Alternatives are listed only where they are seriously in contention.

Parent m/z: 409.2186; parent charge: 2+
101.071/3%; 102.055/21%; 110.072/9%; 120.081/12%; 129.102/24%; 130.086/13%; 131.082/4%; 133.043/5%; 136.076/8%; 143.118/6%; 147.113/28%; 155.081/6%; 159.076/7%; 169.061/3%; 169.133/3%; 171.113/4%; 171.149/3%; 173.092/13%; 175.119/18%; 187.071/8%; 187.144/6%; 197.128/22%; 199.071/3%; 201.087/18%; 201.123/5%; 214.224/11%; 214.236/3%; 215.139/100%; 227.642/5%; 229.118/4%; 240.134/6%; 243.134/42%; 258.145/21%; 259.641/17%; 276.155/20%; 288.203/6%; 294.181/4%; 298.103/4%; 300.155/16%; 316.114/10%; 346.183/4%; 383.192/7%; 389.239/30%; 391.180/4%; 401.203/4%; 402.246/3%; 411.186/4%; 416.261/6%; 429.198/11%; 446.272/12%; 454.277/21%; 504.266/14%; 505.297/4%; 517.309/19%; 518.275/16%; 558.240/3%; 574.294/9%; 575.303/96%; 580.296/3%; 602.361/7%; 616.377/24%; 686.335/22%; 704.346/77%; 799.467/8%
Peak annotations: {"y(1)": 147.113, "y(2)": 276.155, "y(3)": 389.239, "y(4)": 504.266, "y(5)": 575.303, "y(6)": 704.346, "b(2)": 243.134, "b(4)": 429.198, "y(1)-H2O": 129.102, "y(1)-NH3": 130.086, "y(2)-H2O": 258.145, "y(6)-H2O": 686.335, "b(4)-H2O": 411.186, "a(2)": 215.139, "a(4)": 401.203, "internal-AD-CO": 159.076, "internal-EA-CO": 173.092, "internal-AD": 187.071, "internal-EA": 201.087, "internal-DL-CO": 201.123, "internal-DL": 229.118, "internal-EAD-H2O": 298.103, "internal-ADL": 300.155, "internal-EAD": 316.114, "imm(E)": 102.055}
Top hit: LEADLEK
Probability correct: 0.90
Modifications: none
Chemical formula: C35H60N8O14
Precursor mass error: -0.3 ppm
Matched intensity: 66%

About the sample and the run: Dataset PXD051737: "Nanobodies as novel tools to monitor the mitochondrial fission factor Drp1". In terms of species, the sample is from Homo sapiens. Sample details: strain: U2OS; material: cell lysate pull-down (bound fraction); extract: nanotrap immunoprecipitation. The sample was digested using trypsin. The instrument was Q Exactive HF. Multiply charged fragments may be listed at their singly charged m/z, since the data were charge-deconvoluted.